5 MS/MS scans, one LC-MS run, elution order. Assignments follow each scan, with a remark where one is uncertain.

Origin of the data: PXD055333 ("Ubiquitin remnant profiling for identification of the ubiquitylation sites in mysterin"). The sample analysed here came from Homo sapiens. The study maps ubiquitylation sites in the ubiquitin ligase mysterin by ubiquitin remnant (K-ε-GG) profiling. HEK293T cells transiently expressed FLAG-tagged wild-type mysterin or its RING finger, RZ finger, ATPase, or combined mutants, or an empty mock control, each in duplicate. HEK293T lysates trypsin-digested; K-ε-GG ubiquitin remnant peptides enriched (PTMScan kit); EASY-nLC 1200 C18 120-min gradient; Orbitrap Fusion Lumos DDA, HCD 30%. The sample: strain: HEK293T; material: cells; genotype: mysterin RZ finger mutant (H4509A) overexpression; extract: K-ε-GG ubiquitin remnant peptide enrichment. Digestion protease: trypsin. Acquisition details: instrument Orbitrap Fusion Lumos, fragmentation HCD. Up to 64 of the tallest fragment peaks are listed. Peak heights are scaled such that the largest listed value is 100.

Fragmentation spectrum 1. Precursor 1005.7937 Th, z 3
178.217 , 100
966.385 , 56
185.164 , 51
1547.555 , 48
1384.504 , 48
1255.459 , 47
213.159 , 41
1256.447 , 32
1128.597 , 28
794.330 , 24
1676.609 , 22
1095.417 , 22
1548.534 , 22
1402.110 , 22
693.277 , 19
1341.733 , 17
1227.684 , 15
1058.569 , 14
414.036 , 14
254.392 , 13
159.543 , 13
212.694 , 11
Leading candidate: LVASK[GG]TDGK[GG]IVQYEC[Carbamidomethyl]EGDTC[Carbamidomethyl]QEEK, probability 40%
Fragment matches: 185.164 a2, 213.159 b2, 693.277 y5, 794.330 y6, 966.385 y8, 1095.417 y9, 1128.597 b9, 1255.459 y10, 1384.504 y11, 1402.110 y22++, 1547.555 y12

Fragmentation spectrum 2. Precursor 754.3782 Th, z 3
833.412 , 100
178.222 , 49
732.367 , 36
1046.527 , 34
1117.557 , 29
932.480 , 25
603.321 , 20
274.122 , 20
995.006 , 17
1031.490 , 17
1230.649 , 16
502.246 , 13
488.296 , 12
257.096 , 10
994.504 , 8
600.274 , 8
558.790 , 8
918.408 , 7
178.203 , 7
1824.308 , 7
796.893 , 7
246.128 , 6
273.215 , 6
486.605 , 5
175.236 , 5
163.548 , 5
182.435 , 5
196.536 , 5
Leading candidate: LC[Carbamidomethyl]GTDEK[GG]ILANVTEDAK[GG]R, probability 85%
Elemental formula: C92H157N29O35S; Explained intensity: 71%
Fragment matches: 246.128 a2, 274.122 b2, 488.296 y3, 603.321 y4, 732.367 y5, 833.412 y6, 918.408 b7, 932.480 y7, 994.504 y16++, 995.006 y16++ 13C, 1031.490 b8, 1046.527 y8, 1117.557 y9, 1230.649 y10

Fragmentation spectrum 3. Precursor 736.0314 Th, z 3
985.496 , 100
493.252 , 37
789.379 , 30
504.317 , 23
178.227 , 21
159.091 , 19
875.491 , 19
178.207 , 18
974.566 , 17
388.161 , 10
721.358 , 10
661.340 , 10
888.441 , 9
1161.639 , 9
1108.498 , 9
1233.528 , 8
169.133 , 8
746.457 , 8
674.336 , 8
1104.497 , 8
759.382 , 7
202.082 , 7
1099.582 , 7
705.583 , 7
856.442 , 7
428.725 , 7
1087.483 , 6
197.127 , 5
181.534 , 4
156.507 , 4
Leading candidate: SNWLSK[GG]DYIPVDQEELR, probability 90%
Elemental formula: C97H148N26O33; Explained intensity: 55%
Fragment matches: 159.091 Imm-W, 169.133 internal PV-CO, 197.127 internal PV, 202.082 b2, 388.161 b3, 493.252 y8++, 674.336 y5, 789.379 y6, 888.441 y7, 985.496 y8, 1108.498 b8

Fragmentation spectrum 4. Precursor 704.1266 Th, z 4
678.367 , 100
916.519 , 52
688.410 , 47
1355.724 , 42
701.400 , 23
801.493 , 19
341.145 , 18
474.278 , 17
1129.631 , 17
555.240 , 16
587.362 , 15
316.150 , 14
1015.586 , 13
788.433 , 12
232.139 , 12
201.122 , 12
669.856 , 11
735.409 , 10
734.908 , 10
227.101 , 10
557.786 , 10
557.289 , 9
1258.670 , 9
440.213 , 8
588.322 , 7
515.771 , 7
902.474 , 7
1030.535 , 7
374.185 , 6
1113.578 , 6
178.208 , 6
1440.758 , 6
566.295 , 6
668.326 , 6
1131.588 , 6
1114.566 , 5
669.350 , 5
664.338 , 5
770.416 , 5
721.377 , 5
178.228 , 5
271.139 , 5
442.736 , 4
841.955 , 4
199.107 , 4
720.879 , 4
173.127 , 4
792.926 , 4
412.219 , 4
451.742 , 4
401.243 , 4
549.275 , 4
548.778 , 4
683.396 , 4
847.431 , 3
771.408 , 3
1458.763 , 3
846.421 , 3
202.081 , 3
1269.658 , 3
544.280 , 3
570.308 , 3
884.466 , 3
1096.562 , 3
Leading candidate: MK[GG]TILSNQTVDIPENVDITLK[GG]GR, probability 85%
Elemental formula: C119H205N35O41S; Explained intensity: 90%
Fragment matches: 173.127 internal LS-CO, 199.107 internal PE-CO, 201.122 internal LS, 202.081 internal SN, 227.101 internal PE, 232.139 y2, 316.150 internal TVD, 341.145 internal PEN, 374.185 b2, 440.213 internal PENV, 442.736 b7-H2O++, 451.742 b7++, 474.278 y3, 515.771 b8++, 555.240 internal PENVD, 557.289 b9-H2O++, 557.786 b9-NH3++, 566.295 b9++, 570.308 b4-H2O, 587.362 y4, 588.322 b4, 664.338 b11-H2O++, 668.326 internal PENVDI, 669.856 y11-NH3++, 678.367 y11++, 683.396 b5-H2O, 688.410 y5, 701.400 b5, 720.879 b12-H2O++, 721.377 b12-NH3++, 734.908 y12++, 735.409 y12++ 13C, 770.416 b6-H2O, 771.408 b6-NH3, 788.433 b6, 801.493 y6, 841.955 y14++, 884.466 b7-H2O, 902.474 b7, 916.519 y7, 1015.586 y8, 1030.535 b8, 1129.631 y9, 1131.588 b9, 1258.670 y10, 1355.724 y11, 1440.758 b12-H2O, 1458.763 b12

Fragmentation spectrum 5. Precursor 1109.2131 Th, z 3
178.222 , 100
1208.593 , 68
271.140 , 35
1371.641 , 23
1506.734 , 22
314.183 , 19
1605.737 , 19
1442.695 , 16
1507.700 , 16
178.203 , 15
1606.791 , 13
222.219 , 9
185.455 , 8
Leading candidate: AK[GG]PEPDILEEEK[GG]IYAYPSNITSETGFR, probability 35%
Fragment matches: 314.183 b2, 1208.593 y11, 1371.641 y12, 1442.695 y13, 1506.734 y25++